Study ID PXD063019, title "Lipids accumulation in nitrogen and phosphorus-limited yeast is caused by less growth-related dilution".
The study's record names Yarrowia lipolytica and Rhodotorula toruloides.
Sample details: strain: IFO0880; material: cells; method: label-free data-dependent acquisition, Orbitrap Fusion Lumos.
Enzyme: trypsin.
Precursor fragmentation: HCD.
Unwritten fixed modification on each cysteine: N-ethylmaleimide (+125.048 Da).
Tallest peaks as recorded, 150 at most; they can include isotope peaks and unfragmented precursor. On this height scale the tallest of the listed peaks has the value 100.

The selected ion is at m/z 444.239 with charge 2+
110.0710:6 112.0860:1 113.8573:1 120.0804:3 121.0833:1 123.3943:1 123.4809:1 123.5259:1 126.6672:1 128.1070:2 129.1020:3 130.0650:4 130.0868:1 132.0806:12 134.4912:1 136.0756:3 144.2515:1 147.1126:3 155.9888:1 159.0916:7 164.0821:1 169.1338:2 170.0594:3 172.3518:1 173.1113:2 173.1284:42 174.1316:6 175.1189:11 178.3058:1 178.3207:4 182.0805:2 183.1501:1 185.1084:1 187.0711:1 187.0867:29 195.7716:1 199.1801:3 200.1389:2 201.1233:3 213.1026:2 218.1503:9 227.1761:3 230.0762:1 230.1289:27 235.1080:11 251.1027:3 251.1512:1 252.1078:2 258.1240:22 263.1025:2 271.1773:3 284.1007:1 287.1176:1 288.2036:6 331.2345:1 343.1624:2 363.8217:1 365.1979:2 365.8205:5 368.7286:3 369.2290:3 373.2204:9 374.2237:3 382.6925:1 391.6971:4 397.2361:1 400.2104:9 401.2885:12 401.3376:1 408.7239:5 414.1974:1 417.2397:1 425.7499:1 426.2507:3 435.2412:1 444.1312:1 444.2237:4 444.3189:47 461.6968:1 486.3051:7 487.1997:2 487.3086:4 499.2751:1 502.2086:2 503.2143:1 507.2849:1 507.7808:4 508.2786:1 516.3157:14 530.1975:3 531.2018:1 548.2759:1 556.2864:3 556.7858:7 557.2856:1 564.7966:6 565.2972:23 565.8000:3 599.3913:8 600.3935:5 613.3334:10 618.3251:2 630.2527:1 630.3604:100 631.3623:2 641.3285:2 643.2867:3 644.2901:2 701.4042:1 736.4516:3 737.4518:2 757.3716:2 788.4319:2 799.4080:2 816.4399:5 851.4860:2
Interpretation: AWNDILR (very strong, 99%)
Modified residues: none
Monoisotopic mass: 886.4661 Da
Bonds covered: 6 of 6
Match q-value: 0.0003
Neutral mass: 886.463 Da
What each peak is: 112.0860 immonium R-NH3, 159.0916 immonium W, 175.1189 y_1, 199.1801 int. IL-CO, 227.1761 int. IL, 230.0762 int. ND, 230.1289 a_2, 258.1240 b_2, 271.1773 y_2-NH3, 288.2036 y_2, 343.1624 int. NDI, 400.2104 y_6-NH3 2+, 401.2885 y_3, 408.7239 y_6 2+, 435.2412 precursor-H2O 2+, 487.1997 b_4, 516.3157 y_4, 613.3334 y_5-NH3, 630.3604 y_5, 631.3623 y_5 13C, 799.4080 y_6-NH3, 816.4399 y_6